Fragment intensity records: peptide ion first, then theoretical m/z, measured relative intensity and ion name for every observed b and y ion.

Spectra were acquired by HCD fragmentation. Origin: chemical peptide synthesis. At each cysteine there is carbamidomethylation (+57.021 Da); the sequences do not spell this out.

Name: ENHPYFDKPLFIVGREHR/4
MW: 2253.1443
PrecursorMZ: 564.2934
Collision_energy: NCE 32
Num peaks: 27
175.119 214 y1
244.093 25 b2
312.178 104 y2
376.221 6 y9^3
377.209 14 y6^2
381.152 120 b3
408.572 223 y10^3
433.751 65 y7^2
451.270 22 y11^3
507.286 364 y8^2
534.277 33 b13^3
538.635 30 y13^3
592.990 47 y14^3
597.322 14 y4
612.354 999 y10^2
625.341 265 y15^3
641.268 21 b5
648.332 27 b16^3
654.343 27 y5
671.027 36 y16^3
676.401 132 y11^2
733.915 93 y12^2
751.377 20 b12^2
807.449 121 y13^2
888.981 44 y14^2
903.363 51 b7
937.507 25 y15^2

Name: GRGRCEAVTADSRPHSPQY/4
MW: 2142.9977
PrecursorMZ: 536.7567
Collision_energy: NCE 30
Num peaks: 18
182.081 211 y1
214.130 9 b2
310.140 35 y2
358.666 34 b6^2
407.193 122 y3
443.719 13 b8^2
472.897 46 b13^3
486.238 220 y8^2
494.225 44 y4
505.248 20 b14^3
529.762 11 b10^2
550.934 300 b15^3
579.945 667 b16^3
587.275 999 b11^2
587.283 999 b5
612.296 60 b17^3
654.982 612 b18^3
714.847 10 y13^2

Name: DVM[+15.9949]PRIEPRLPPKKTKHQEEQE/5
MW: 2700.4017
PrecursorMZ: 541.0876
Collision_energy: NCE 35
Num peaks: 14
148.060 999 y1
215.103 223 b2
276.119 28 y2
362.138 49 b3
408.557 13 b10^3
555.790 31 b9^2
558.656 62 b14^3
583.320 39 y14^3
612.332 144 b10^2
615.671 39 y15^3
766.423 58 b19^3
773.432 63 b13^2
809.437 39 b20^3
857.419 120 b7

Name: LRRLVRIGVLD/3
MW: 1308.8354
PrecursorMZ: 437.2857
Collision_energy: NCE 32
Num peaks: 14
134.045 936 y1
213.650 354 b3^2
247.129 381 y2
270.192 65 b2
397.777 133 b6^2
426.294 27 b3
454.319 22 b7^2
482.830 342 b8^2
520.832 105 y9^2
532.364 999 b9^2
588.906 156 b10^2
672.404 21 y6
771.472 48 y7
884.556 94 y8

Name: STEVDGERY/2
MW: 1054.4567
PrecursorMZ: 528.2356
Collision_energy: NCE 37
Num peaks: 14
182.081 24 y1
189.087 222 b2
318.130 98 b3
320.140 6 y5^2
338.182 131 y2
369.674 5 y6^2
417.198 3 b4
437.699 7 b8^2
467.225 35 y3
524.246 999 y4
639.273 806 y5
738.342 607 y6
867.384 522 y7
968.432 18 y8

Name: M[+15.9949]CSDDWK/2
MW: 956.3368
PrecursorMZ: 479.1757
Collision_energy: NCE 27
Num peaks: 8
147.113 476 y1
308.073 223 b2
333.192 999 y2
448.219 166 y3
563.246 169 y4
625.159 346 b5
650.278 659 y5
810.309 283 y6

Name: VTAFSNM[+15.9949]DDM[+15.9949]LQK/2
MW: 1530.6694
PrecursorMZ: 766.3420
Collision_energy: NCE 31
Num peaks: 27
147.113 542 y1
201.123 715 b2
272.160 335 b3
275.171 347 y2
388.255 259 y3
419.229 119 b4
456.694 74 y7^2
506.261 43 b5
513.715 218 y8^2
535.291 312 y4
557.231 247 y9^2
620.304 32 b6
630.765 450 y10^2
650.318 275 y5
666.284 128 y11^2
716.808 88 y12^2
765.345 420 y6
767.339 19 b7
882.366 9 b8
912.380 323 y7
997.393 26 b9
1026.423 427 y8
1113.455 999 y9
1144.429 20 b10
1260.524 361 y10
1331.561 257 y11
1432.608 33 y12

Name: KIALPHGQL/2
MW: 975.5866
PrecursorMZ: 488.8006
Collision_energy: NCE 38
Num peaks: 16
132.102 40 y1
242.186 68 b2
260.160 34 y2
313.223 33 b3
317.182 30 y3
330.713 53 b6^2
359.224 77 b7^2
423.253 20 b8^2
426.307 78 b4
454.241 372 y4
523.360 44 b5
551.294 999 y5
660.419 29 b6
664.378 108 y6
735.415 206 y7
848.499 69 y8

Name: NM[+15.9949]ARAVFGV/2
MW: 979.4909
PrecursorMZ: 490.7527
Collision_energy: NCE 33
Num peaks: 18
118.086 546 y1
175.108 976 y2
245.116 28 b4^2
262.086 185 b2
280.634 108 b5^2
322.176 243 y3
330.168 96 b6^2
333.123 15 b3
403.703 17 b7^2
432.213 19 b8^2
489.224 78 b4
560.261 348 b5
648.383 121 y6
659.329 999 b6
719.420 638 y7
806.398 374 b7
863.419 320 b8
866.455 44 y8

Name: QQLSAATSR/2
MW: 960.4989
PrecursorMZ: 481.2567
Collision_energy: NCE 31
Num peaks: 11
175.119 111 y1
257.124 107 b2
262.151 58 y2
363.199 140 y3
370.208 27 b3
417.227 11 y8^2
434.236 354 y4
505.273 414 y5
592.305 999 y6
705.389 829 y7
833.448 58 y8

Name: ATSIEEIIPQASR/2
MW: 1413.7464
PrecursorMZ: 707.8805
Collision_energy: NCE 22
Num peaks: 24
173.092 22 b2
175.119 8 y1
260.124 22 b3
262.151 27 y2
333.188 24 y3
373.208 60 b4
461.247 14 y4
502.251 62 b5
521.780 13 y9^2
558.299 999 y5
578.322 28 y10^2
621.838 39 y11^2
631.293 95 b6
671.383 393 y6
744.377 231 b7
784.468 214 y7
857.461 195 b8
913.510 220 y8
1042.553 284 y9
1082.573 6 b10
1153.610 12 b11
1155.637 25 y10
1240.642 4 b12
1242.669 34 y11

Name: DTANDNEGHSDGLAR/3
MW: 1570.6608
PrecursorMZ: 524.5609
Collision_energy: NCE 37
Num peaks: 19
175.119 288 y1
217.082 337 b2
246.156 166 y2
359.240 39 y3
378.193 244 y7^2
406.704 232 y8^2
416.262 740 y4
471.225 97 y9^2
528.247 204 y10^2
531.289 276 y5
585.760 235 y11^2
618.321 999 y6
642.782 239 y12^2
678.300 166 y13^2
755.379 390 y7
812.401 701 y8
941.444 181 y9
1055.486 101 y10
1170.513 65 y11

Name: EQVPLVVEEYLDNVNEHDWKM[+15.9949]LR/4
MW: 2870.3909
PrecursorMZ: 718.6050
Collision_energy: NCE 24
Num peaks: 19
258.108 196 b2
357.177 86 b3
567.314 48 b5
622.796 53 y9^2
666.382 120 b6
729.351 93 y11^2
736.013 58 y17^3
765.451 62 b7
769.035 84 y18^3
786.865 277 y12^2
806.730 58 y19^3
839.081 999 y20^3
843.407 172 y13^2
872.104 189 y21^3
924.939 180 y14^2
989.460 136 y15^2
1053.981 210 y16^2
1103.515 121 y17^2
1153.050 76 y18^2

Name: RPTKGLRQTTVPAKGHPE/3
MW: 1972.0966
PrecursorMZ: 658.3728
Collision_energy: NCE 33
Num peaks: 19
148.060 16 y1
245.113 999 y2
254.161 6 b2
368.193 18 y7^2
382.172 51 y3
405.259 55 b7^2
439.194 35 y4
469.288 17 b8^2
540.325 7 b5
567.289 16 y5
570.336 15 b10^2
619.870 57 b11^2
668.396 8 b12^2
703.915 51 b13^2
735.378 60 y7
767.962 170 b14^2
796.473 138 b15^2
865.003 667 b16^2
909.005 46 y17^2